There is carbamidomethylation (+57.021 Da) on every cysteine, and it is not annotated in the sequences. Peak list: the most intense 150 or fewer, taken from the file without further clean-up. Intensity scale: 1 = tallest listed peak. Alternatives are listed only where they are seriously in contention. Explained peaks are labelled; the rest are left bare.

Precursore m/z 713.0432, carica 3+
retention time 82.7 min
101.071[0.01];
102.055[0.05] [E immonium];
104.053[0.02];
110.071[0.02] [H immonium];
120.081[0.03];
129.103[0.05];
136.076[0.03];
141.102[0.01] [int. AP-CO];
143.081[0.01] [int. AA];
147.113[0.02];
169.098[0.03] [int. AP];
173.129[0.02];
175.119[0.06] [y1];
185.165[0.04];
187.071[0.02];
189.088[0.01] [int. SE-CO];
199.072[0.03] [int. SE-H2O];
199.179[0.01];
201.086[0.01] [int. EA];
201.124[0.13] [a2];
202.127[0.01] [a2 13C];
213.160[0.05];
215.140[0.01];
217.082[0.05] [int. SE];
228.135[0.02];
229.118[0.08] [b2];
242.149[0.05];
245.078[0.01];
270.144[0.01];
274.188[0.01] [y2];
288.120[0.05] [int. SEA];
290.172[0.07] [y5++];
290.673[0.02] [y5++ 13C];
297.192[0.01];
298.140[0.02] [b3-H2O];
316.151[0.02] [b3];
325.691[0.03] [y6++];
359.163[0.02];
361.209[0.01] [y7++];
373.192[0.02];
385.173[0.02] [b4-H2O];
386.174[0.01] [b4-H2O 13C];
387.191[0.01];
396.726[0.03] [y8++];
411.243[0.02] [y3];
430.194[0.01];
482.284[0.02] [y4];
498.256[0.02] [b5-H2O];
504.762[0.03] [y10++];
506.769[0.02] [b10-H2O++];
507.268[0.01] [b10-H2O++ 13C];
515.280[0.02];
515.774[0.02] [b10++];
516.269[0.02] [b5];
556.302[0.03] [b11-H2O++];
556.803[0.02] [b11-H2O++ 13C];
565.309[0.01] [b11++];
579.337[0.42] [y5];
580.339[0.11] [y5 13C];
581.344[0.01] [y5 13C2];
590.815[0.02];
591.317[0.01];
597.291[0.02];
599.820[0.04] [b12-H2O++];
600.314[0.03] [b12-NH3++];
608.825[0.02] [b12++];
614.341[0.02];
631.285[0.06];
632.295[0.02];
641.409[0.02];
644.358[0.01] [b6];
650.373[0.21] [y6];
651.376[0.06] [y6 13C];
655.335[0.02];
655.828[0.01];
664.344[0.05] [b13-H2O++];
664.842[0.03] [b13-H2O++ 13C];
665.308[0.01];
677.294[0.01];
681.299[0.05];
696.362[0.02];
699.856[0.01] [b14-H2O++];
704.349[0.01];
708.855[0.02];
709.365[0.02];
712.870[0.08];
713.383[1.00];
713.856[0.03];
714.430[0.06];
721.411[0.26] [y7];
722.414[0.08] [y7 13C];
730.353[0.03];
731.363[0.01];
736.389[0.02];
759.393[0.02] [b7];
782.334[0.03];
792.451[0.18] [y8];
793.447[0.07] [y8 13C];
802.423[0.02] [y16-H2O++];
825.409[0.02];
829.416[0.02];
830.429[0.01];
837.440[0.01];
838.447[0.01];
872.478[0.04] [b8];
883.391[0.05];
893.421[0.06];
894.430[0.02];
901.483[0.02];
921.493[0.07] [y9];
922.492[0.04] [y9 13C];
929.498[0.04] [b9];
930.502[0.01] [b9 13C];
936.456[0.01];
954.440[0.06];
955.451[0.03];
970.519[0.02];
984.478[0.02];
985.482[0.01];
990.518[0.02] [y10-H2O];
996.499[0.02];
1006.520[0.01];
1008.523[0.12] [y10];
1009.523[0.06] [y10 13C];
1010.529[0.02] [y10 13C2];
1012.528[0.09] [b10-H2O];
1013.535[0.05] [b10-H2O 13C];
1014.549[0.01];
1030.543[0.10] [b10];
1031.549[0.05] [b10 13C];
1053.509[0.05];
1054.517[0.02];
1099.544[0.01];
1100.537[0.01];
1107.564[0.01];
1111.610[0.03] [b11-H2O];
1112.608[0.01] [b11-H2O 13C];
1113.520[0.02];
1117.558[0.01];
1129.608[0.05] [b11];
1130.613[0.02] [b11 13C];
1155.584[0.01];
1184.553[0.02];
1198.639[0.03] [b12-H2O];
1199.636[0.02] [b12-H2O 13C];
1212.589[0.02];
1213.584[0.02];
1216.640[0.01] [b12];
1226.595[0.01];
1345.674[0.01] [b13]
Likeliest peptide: DLSSLKDLGTVSEAAAPAHVR
Match confidence: confident, 99%
Mods: none; Explained intensity: 56%; Backbone bonds with an ion: 18 of 20; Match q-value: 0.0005; Taxon: Rhizobium johnstonii; Observed mass: 2136.108 Da; Specificity: one end was not made by the enzyme; Order not shown by the fragments: D1-L2, S4-L5

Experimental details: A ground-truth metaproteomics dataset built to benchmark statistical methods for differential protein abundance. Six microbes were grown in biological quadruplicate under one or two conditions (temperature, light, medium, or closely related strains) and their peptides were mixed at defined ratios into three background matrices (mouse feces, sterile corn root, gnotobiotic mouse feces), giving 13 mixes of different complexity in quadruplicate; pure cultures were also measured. Proteins were proteolysed with trypsin. Measured on Orbitrap Exploris 480 (HCD).